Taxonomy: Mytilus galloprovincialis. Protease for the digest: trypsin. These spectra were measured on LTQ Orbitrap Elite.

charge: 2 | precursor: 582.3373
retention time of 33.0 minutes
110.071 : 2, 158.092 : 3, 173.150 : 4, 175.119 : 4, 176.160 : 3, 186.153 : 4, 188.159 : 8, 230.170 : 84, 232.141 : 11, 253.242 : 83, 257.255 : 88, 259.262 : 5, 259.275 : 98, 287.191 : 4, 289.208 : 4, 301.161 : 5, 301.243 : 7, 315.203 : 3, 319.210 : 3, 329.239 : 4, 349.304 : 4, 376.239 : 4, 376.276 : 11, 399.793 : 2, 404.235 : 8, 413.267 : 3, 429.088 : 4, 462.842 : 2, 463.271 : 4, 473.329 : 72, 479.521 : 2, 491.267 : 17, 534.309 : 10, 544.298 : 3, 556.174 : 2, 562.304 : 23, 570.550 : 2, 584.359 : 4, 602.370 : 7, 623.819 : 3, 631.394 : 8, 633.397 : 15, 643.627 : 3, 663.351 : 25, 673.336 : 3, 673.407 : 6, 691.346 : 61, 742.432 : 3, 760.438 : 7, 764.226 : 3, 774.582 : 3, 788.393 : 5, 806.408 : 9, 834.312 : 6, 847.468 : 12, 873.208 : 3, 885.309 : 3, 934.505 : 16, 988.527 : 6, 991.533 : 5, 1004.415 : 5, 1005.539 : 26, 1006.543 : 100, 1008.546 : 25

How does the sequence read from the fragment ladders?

Precursor m/z = 582.3373, charge = 2+, neutral mass = 1162.660 Da.

y ladder, starting at 19.018 for water plus a proton, read from the C-terminus:
y1 376.276: +357.258 = K(+229.16)
y2 473.329: +97.053 = P
y3 602.370: +129.041 = E
y4 673.407: +71.037 = A
y5 760.438: +87.031 = S
y6 847.468: +87.030 = S
What remains between the final y ion and the whole peptide (MH+)? 316.20 = S with the terminal +229.16

b series, N-terminal residue first, counted from a proton (1.007):
b2 404.235: +403.228 = perhaps S + S, after taking off the terminal +229.16
b3 491.267: +87.032 = S
b4 562.304: +71.037 = A
b5 691.346: +129.042 = E
b6 788.393: +97.047 = P
Final b -> MH+ less water: 357.26 = K(+229.16)

Sequence matched: (+229.16)-SSSAEPK(+229.16) (theoretical mass 1162.660 Da).

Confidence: 99%
Peaks accounted for: cleaved tag (230.170) | a1 (289.208) | a2 (376.239) | y1 (376.276) | b2 (404.235) | a3 (463.271) | y2 (473.329) | b3 (491.267) | a4 (534.309) | b4-H2O (544.298) | b4 (562.304) | y3-H2O (584.359) | y3 (602.370) | a5 (663.351) | b5-H2O (673.336) | y4 (673.407) | b5 (691.346) | y5-H2O (742.432) | y5 (760.438) | b6 (788.393) | y6 (847.468)